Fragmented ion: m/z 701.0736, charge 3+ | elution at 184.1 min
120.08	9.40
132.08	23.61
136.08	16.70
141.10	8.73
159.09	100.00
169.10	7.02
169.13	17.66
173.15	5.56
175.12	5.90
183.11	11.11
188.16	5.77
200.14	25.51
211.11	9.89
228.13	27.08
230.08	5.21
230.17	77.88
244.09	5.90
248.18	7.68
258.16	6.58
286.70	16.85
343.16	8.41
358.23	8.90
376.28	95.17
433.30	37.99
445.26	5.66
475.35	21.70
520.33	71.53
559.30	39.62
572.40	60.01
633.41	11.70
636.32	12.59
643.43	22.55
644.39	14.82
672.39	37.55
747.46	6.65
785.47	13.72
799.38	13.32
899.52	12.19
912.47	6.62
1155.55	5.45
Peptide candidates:
- (tmt)-QSNIINLDNLNISGK(tmt) - very high
Mods: a TMT 6/10/11-plex tag on the N-terminus and a TMT 6/10/11-plex tag on K15
Formula: C85[13C]8H159N23[15N]2O29
Calculated mass: 2100.1945 Da
Precursor error: +2.1 ppm
Share of listed intensity explained: 49%
Bonds covered: 11 of 14
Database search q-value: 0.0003
Precursor neutral mass: 2100.199 Da
Matched peaks: 230.17 [whole tag], 343.16 [internal-NLD], 358.23 [b1+], 376.28 [y1+], 433.30 [y2+], 445.26 [b2+], 520.33 [y3+], 559.30 [b3+], 633.41 [y4+], 644.39 [a4+], 672.39 [b4+], 747.46 [y5+], 785.47 [b5+], 899.52 [b6+]

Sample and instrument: Sample organism: Emiliania huxleyi. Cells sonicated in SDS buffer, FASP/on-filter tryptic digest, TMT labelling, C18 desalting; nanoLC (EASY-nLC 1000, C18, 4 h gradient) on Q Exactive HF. Peptides were produced with trypsin as the protease. Instrument = Q Exactive HF; fragmentation = HCD.